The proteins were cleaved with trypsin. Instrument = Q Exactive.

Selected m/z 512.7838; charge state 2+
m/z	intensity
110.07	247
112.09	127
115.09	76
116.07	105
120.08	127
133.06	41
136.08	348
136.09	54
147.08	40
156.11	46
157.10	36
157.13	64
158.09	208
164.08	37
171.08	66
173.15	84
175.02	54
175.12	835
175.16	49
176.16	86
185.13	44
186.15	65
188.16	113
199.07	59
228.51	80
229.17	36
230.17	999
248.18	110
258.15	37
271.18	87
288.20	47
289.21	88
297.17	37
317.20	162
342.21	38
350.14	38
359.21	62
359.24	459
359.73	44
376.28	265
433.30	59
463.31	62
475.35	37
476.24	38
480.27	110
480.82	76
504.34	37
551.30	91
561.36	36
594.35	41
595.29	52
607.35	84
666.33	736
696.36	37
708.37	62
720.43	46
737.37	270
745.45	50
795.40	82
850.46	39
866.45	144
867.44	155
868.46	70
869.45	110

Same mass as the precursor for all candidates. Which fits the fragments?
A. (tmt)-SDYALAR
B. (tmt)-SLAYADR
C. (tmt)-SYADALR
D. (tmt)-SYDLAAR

C fits best.

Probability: 99%
Peak assignments: y1 at 175.12 | y2 at 288.20 | y3 at 359.24 | y6 at 708.37 | b1 at 317.20 | b2 at 480.27 | b3 at 551.30 | b4 at 666.33 | b5 at 737.37 | y1-NH3 at 158.09 | y2-NH3 at 271.18 | y3-NH3 at 342.21 | a1 at 289.21 | int AL-CO at 157.13 | int AL at 185.13 | int YAD at 350.14 | imm. R-NH3 at 112.09 | imm. Y at 136.08 | tag ion at 230.17